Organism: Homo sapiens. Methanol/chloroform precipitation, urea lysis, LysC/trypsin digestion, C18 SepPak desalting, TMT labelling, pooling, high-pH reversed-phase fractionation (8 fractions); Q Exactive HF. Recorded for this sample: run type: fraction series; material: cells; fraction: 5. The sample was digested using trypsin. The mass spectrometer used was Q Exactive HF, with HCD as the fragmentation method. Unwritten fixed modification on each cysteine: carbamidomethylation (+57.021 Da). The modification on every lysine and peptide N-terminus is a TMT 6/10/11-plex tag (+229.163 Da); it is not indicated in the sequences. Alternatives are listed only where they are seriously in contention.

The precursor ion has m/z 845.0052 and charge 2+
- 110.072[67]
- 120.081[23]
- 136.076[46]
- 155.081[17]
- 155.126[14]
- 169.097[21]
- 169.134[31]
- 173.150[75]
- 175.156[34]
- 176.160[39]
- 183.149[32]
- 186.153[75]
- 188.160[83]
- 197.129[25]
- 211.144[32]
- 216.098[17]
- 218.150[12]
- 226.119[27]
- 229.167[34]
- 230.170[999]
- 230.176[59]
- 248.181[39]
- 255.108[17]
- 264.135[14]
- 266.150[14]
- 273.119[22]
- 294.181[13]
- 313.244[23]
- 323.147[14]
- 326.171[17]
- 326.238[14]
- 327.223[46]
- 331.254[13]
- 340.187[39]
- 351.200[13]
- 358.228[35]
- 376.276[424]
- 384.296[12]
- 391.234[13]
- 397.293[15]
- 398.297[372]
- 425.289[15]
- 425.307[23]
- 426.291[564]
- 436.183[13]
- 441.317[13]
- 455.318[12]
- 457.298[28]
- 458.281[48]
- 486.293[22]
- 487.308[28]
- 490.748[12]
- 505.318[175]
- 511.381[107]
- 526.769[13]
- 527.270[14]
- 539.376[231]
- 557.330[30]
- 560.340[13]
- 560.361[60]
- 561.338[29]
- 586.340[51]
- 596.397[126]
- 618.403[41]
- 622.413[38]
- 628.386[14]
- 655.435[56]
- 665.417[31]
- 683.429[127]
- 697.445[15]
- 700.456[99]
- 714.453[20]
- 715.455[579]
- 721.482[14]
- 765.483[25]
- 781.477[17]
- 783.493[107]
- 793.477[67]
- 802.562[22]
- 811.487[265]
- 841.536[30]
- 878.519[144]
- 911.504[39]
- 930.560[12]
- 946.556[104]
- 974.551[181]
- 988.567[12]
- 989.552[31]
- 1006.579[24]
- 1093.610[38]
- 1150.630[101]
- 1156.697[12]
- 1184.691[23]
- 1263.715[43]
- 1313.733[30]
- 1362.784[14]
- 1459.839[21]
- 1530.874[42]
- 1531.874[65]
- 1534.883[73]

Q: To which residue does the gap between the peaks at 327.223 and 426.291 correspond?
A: Subtraction gives 99.068, which matches the residue mass of valine (V) (99.068).

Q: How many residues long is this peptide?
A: Its length is 11 residues.

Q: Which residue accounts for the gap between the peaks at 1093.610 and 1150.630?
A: The peaks are 57.020 apart, matching glycine (G) with residue mass 57.021.

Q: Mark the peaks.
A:
  376.276 y(1)
  505.318 y(2)
  618.403 y(3)
  715.455 y(4)
  878.519 y(5)
  1006.579 y(6)
  1093.610 y(7)
  1150.630 y(8)
  1263.715 y(9)
  1362.784 y(10)
  327.223 b(1)
  426.291 b(2)
  539.376 b(3)
  596.397 b(4)
  683.429 b(5)
  811.487 b(6)
  974.551 b(7)
  1184.691 b(9)
  1313.733 b(10)
  487.308 y(2)-H2O
  697.445 y(4)-H2O
  988.567 y(6)-H2O
  989.552 y(6)-NH3
  665.417 b(5)-H2O
  793.477 b(6)-H2O
  398.297 a(2)
  511.381 a(3)
  655.435 a(5)
  783.493 a(6)
  946.556 a(7)
  1156.697 a(9)
  183.149 int(PL-CO)
  211.144 int(PL)
  216.098 int(SQ)
  255.108 int(GSQ-H2O)
  273.119 int(GSQ)
  340.187 int(PLE)
  436.183 int(GSQY)
  136.076 immonium Y
  230.170 whole tag

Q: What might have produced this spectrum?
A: PVIGSQYPLEK
Match probability: 99%

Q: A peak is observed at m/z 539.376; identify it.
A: That peak, m/z 539.376, is b(3): the first 3 residues (PVI), charge 1+.